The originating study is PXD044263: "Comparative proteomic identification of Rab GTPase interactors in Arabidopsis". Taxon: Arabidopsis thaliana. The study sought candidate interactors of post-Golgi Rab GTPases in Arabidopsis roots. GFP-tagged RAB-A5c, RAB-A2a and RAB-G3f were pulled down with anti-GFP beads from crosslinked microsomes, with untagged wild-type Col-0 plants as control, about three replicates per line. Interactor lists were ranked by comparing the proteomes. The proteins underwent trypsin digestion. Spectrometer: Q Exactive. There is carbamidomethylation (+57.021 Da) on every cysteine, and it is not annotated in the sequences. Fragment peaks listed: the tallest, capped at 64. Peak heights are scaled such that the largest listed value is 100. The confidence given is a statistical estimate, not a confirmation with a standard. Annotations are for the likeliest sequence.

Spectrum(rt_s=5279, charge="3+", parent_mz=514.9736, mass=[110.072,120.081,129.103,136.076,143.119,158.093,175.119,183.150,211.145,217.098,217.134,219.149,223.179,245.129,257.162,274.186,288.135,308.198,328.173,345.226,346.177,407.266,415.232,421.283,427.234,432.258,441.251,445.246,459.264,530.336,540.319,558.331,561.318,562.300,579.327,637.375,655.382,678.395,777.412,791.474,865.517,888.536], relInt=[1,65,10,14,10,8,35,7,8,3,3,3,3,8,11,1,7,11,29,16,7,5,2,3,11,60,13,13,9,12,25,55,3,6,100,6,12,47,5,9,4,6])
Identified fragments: y(5) 579.33 | Imm-F 120.08 | y(4) 432.26 | b(5) 558.33 | y(6) 678.40 | y(1) 175.12 | b(5)-H2O 540.32 | y(3) 345.23 | internal PFTV 445.25 | b(4)-H2O 441.25 | b(6) 655.38 | a(5) 530.34 | internal PPL 308.20 | y(2)-NH3 257.16 | y(7) 791.47 | b(4) 459.26 | y(1)-NH3 158.09 | internal PF 245.13 | b(2) 211.15 | a(2) 183.15 | internal PFT 346.18 | y(8) 888.54 | b(6)-H2O 637.38 | y(5)-NH3 562.30 | internal VPPL 407.27 | b(8) 865.52 | internal PF-CO 217.13 | y(5)-H2O 561.32 | y(4)-NH3 415.23 | y(2) 274.19
What it could be: {"LPFTVPPLVFSAVR": "99%"}
Modified residues: none; Monoisotopic mass: 1541.8970 Da; Bonds covered: 11 of 13; Residues whose order the peaks leave open: L1-P2, F3-T4